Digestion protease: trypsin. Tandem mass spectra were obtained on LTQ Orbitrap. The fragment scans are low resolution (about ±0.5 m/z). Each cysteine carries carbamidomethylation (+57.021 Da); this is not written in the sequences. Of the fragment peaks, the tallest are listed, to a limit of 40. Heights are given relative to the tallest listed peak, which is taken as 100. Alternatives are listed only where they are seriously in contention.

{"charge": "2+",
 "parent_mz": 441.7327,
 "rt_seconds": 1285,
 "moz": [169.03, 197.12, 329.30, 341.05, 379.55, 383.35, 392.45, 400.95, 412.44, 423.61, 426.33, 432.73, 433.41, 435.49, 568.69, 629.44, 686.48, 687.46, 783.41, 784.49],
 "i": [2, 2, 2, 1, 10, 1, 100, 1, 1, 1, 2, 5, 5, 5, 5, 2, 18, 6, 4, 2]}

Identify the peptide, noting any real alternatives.
VPGWNGPR (confidence 99%)

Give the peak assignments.
ion	m/z
y3	329.30
y5	629.44
y6	686.48
y7	783.41
y7++	392.45
b2	197.12
y4-NH3	426.33
a2	169.03
precursor-H2O++	432.73
y6 M+1	687.46
y7 M+1	784.49